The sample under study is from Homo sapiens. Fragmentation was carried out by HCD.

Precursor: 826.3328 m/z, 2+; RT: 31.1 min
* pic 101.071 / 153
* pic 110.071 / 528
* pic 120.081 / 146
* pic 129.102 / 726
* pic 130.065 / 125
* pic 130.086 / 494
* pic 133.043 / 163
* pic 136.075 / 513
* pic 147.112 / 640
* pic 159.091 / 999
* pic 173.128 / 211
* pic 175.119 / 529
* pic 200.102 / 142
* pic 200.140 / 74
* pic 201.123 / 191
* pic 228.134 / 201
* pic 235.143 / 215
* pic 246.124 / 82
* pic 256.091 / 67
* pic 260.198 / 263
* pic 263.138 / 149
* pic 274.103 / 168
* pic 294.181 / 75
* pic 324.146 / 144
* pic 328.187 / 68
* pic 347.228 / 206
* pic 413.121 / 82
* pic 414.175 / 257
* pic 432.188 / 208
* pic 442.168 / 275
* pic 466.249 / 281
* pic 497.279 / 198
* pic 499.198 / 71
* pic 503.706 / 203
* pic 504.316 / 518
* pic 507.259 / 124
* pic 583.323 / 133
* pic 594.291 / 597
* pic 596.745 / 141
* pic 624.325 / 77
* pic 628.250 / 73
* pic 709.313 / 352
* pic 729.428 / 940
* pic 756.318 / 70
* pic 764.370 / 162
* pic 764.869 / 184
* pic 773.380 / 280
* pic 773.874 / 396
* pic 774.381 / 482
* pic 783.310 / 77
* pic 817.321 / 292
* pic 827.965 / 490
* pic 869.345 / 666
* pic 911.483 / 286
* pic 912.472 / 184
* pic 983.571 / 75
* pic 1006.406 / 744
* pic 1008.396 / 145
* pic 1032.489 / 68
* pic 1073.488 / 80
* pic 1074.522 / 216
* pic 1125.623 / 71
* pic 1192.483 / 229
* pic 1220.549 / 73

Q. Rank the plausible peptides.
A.
1. EGSWWHC[Carbamidomethyl]N[Deamidated]SC[Carbamidomethyl]SLK, probability 99%

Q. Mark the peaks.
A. Imm-H 110.071, y1-18 129.102, y1-17 130.086, Imm-C(cam) 133.043, y1 147.112, Imm-W 159.091, int(SL-28) 173.128, int(SL) 201.123, b3-18 256.091, y2 260.198, b3 274.103, int(WH) 324.146, y3 347.228, int(HC[Carbamidomethyl]N[Deamidated]) 413.121, b4-18 442.168, y8^2 503.706, y4 507.259, y5 594.291, y9^2 596.745, b5-18 628.250, y6 709.313, precursor-18^2 817.321, y7 869.345, y8 1006.406, y9 1192.483

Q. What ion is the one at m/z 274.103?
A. m/z 274.103: b3, the first 3 residues (EGS), charge 1+.

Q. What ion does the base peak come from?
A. What appears at m/z 159.091 is Imm-W, namely the immonium ion of tryptophan.

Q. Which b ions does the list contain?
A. b3.